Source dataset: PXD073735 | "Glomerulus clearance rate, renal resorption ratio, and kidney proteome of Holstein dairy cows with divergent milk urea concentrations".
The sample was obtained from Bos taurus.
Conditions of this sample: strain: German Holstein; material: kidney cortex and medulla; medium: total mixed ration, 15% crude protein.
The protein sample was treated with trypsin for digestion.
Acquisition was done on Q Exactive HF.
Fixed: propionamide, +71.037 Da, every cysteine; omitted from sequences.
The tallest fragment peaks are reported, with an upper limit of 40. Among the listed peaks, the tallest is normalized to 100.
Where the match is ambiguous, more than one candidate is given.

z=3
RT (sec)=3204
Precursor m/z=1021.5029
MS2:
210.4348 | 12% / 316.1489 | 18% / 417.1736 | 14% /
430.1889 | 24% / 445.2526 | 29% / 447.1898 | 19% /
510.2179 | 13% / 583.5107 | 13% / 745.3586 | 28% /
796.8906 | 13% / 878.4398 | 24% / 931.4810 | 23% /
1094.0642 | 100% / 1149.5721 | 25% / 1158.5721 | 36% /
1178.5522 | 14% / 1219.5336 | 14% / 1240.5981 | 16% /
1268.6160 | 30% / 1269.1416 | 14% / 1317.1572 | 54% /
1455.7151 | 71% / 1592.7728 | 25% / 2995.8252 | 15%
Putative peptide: SIDNPGYEPEVVAVHPGGETVAVGGADGNVR - 90%
PTMs: none | Calculated monoisotopic mass: 3061.4741 Da | Precursor mass error: +4.2 ppm | Intensity explained: 79% | Bonds covered: 10 of 30 | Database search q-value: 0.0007 | Protein's organism: Bos taurus | Observed mass: 3061.487 Da | Specificity: one end was not made by the enzyme
What each peak is: 316.1489 = b3, 430.1889 = b4, 445.2526 = y4, 447.1898 = int. PGYE, 510.2179 = b5-17, 745.3586 = y8, 796.8906 = y17^2, 931.4810 = y20^2, 1094.0642 = y23^2, 1149.5721 = y24-18^2, 1158.5721 = y24^2, 1268.6160 = y26^2, 1317.1572 = y27^2, 1455.7151 = y16, 1592.7728 = y17